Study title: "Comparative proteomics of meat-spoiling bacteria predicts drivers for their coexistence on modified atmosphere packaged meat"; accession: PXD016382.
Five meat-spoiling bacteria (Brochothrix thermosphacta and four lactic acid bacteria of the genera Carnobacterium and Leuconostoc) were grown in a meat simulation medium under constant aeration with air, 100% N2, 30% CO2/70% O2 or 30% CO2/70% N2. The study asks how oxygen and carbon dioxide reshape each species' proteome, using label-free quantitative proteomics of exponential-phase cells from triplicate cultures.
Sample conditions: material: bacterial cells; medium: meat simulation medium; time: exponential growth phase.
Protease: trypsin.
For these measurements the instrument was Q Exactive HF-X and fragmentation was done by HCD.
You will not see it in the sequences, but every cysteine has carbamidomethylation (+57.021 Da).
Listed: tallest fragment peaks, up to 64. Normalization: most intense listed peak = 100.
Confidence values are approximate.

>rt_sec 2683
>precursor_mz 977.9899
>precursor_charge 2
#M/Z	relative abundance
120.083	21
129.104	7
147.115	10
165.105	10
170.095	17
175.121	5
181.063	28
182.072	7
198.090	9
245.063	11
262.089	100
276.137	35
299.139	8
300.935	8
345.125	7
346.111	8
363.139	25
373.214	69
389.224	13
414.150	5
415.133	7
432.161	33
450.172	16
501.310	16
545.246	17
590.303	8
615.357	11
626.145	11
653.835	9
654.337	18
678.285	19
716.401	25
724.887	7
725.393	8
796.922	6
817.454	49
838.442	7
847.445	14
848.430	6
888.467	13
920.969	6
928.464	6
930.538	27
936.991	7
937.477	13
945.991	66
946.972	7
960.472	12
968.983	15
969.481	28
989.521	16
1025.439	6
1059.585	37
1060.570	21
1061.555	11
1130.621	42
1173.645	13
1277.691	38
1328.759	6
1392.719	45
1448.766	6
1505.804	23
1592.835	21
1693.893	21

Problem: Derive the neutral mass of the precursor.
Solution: 1953.965 Da, from (m/z − 1.00728) × 2.

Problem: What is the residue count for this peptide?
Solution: 17 residues.

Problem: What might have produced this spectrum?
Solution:
1) NM[+15.9949]TSLDFAEITTNKPEK (secure, 99%)

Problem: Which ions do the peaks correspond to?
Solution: 147.115 -> y1, 373.214 -> y3, 501.310 -> y4, 615.357 -> y5, 716.401 -> y6, 817.454 -> y7, 930.538 -> y8, 1059.585 -> y9, 1130.621 -> y10, 1277.691 -> y11, 1392.719 -> y12, 1505.804 -> y13, 1592.835 -> y14, 796.922 -> y14 2+, 1693.893 -> y15, 847.445 -> y15 2+, 920.969 -> y16 2+, 262.089 -> b2, 363.139 -> b3, 450.172 -> b4, 678.285 -> b6, 1025.439 -> b9, 129.104 -> y1-H2O, 838.442 -> y15-H2O 2+, 198.090 -> b2-CH4SO, 245.063 -> b2-NH3, 299.139 -> b3-CH4SO, 345.125 -> b3-H2O, 346.111 -> b3-NH3, 432.161 -> b4-H2O, 545.246 -> b5-H2O, 945.991 -> p-CH4SO 2+, 968.983 -> p-H2O 2+, 969.481 -> p-NH3 2+, 120.083 -> Imm-F

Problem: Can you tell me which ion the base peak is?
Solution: The annotation at m/z 262.089 is b2, which stands for the first 2 residues (NM), charge 1+.

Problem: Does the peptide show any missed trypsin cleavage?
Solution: It has none.

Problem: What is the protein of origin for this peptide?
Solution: Large ribosomal subunit protein uL2 (rplB, A0A1D2JV97, Brochothrix thermosphacta), residues 15 to 31.

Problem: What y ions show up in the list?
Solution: y1, y3, y4, y5, y6, y7, y8, y9, y10, y11, y12, y13, y14, y15 and y16.